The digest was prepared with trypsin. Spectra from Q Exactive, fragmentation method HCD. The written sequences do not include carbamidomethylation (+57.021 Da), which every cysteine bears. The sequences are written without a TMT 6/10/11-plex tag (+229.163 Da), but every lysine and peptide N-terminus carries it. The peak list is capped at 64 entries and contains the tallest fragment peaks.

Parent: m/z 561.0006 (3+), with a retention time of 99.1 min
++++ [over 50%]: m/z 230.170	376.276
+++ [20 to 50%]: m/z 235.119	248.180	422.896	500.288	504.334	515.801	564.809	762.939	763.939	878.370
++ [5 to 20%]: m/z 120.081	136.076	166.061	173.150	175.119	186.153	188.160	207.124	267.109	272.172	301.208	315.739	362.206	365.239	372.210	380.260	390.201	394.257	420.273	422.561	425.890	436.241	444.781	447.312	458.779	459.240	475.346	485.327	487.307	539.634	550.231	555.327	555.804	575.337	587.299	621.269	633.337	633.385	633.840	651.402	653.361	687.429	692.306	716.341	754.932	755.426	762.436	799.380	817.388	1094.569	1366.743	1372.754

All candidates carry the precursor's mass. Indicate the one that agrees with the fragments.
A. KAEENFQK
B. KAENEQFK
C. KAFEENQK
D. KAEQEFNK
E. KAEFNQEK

Option A. The b and y ions that match come to 8 for A, 6 for B, 4 for C, 4 for D and 5 for E.

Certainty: confident
Marked peaks: 120.081 F immonium; 230.170 cleaved tag; 376.276 y1; 394.257 b3 2+; 458.779 b4 2+; 487.307 y2-NH3; 504.334 y2; 515.801 b5 2+; 555.327 p-NH3 3+; 651.402 y3; 653.361 b7 2+; 1094.569 y7